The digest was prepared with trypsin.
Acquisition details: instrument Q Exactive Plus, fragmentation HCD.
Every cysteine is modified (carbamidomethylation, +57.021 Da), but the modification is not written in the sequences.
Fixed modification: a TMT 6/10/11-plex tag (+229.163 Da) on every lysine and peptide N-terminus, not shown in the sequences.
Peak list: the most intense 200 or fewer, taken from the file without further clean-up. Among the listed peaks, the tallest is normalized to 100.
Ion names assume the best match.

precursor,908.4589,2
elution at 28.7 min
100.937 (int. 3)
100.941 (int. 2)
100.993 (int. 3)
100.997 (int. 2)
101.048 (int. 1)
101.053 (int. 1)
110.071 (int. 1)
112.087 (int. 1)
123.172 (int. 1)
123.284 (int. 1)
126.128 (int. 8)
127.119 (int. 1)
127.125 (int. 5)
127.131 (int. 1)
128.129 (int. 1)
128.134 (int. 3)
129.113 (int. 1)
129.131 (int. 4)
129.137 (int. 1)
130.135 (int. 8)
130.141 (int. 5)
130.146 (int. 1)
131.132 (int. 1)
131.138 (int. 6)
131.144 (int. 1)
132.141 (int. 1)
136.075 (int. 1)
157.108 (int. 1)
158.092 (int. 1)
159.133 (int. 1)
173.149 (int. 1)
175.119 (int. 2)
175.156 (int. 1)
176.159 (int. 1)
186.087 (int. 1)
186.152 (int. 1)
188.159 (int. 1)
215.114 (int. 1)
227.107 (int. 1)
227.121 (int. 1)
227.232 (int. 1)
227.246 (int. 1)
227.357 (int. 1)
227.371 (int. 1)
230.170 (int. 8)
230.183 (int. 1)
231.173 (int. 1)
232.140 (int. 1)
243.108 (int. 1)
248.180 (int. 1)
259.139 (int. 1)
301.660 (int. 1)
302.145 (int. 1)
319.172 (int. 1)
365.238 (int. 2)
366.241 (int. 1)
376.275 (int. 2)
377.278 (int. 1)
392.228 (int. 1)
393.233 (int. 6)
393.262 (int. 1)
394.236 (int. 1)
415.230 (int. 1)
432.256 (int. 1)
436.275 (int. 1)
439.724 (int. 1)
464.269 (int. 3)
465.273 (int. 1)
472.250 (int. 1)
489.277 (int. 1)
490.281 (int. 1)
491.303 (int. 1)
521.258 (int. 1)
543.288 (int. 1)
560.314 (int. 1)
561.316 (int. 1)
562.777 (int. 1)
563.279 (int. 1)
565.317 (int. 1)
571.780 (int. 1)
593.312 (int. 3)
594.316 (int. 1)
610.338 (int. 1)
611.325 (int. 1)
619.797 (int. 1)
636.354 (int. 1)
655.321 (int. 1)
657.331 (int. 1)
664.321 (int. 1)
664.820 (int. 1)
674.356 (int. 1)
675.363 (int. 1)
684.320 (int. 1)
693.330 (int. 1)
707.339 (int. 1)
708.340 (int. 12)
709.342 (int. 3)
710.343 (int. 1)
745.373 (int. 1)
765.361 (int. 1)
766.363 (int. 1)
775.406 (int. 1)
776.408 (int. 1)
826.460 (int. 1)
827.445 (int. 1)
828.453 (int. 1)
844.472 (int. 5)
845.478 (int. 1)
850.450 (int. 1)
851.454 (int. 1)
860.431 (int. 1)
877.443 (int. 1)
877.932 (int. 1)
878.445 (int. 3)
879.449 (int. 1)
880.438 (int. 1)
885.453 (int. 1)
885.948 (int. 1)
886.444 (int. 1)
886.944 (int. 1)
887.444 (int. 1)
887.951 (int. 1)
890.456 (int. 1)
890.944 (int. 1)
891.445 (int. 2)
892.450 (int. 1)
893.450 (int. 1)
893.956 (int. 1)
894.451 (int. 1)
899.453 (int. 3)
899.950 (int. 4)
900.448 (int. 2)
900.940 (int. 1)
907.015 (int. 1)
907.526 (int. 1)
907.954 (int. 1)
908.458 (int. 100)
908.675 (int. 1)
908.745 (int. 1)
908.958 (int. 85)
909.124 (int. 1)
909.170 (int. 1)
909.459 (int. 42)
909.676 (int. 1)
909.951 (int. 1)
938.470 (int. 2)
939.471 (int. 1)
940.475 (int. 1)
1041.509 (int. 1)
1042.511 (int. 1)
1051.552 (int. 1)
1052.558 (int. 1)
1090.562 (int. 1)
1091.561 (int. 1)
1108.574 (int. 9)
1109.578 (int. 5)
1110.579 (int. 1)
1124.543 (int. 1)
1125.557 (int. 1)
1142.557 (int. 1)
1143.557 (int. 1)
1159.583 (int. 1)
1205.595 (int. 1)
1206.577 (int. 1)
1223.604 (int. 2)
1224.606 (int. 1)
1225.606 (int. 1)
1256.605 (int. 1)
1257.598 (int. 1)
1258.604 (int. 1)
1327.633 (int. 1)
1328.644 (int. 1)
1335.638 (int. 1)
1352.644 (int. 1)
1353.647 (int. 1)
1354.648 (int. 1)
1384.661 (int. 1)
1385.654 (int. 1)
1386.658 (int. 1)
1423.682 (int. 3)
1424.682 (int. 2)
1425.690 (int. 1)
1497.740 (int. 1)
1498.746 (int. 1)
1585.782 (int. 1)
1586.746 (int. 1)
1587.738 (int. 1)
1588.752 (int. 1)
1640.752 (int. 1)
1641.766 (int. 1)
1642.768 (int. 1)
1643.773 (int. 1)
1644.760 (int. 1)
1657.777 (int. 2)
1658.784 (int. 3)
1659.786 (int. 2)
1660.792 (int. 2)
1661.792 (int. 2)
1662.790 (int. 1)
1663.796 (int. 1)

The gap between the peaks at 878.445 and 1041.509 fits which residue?
gap=163.064; residue=tyrosine (Y); residue mass=163.063

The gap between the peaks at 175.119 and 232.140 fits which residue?
The residue matching the gap of 57.021 is glycine (G), residue mass 57.021.

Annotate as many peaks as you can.
imm. R-NH3 = 112.087; reporter = 126.128; reporter = 127.119; reporter = 127.125; reporter = 127.131; reporter = 128.129; reporter = 128.134; imm. R = 129.113; reporter = 129.131; reporter = 129.137; reporter = 130.135; reporter = 130.141; reporter = 130.146; reporter = 131.132; reporter = 131.138; reporter = 131.144; reporter isotope = 132.141; imm. Y = 136.075; y1-H2O = 157.108; y1-NH3 = 158.092; y1 = 175.119; NA internal = 186.087; y2-NH3 = 215.114; whole tag = 230.170; whole tag isotope = 231.173; y2 = 232.140; NAG internal = 243.108; y3-NH3 = 302.145; y3 = 319.172; a1 = 365.238; a1 isotope = 366.241; b1 = 393.233; b1 isotope = 394.236; y4-NH3 = 415.230; y4 = 432.256; a2 = 436.275; b2 = 464.269; b2 isotope = 465.273; y5-NH3 = 472.250; y5 = 489.277; y5 isotope = 490.281; y6-NH3 = 543.288; y6 = 560.314; y6 isotope = 561.316; a3 = 565.317; b3 = 593.312; b3 isotope = 594.316; y7-NH3 = 657.331; y7 = 674.356; y7 isotope = 675.363; b4 = 708.340; b4 isotope = 709.342; b4 2nd isotope = 710.343; b5 = 765.361; b5 isotope = 766.363; y8 = 775.406; y8 isotope = 776.408; a6 = 850.450; a6 isotope = 851.454; b6-H2O = 860.431; b6 = 878.445; b6 isotope = 879.449; parent-H2O²⁺ = 899.453; parent-H2O²⁺ isotope = 899.950; parent-H2O²⁺ 2nd isotope = 900.448; parent²⁺ = 908.458; parent²⁺ isotope = 908.958; parent²⁺ 2nd isotope = 909.459; y9 = 938.470; y9 isotope = 939.471; y9 2nd isotope = 940.475; b7 = 1041.509; b7 isotope = 1042.511; y10 = 1051.552; y10 isotope = 1052.558; y11-H2O = 1090.562; y11-H2O isotope = 1091.561; y11 = 1108.574; y11 isotope = 1109.578; y11 2nd isotope = 1110.579; b8-H2O = 1124.543; b8 = 1142.557; b8 isotope = 1143.557; y12-H2O = 1205.595; y12-NH3 = 1206.577; y12 = 1223.604; y12 isotope = 1224.606; y12 2nd isotope = 1225.606; b9 = 1256.605; b9 isotope = 1257.598; b9 2nd isotope = 1258.604; b10 = 1327.633; b10 isotope = 1328.644; y13 = 1352.644; y13 isotope = 1353.647; y13 2nd isotope = 1354.648; b11 = 1384.661; b11 isotope = 1385.654; b11 2nd isotope = 1386.658; y14 = 1423.682; y14 isotope = 1424.682; y14 2nd isotope = 1425.690; b12 = 1497.740; b12 isotope = 1498.746

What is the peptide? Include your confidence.
YAEDGIYTNAGLSGR
Probability correct: 99%
Other possibilities: none found

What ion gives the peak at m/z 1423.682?
The signal at m/z 1423.682 is annotated y14: the last 14 residues (AEDGIYTNAGLSGR), charge 1+.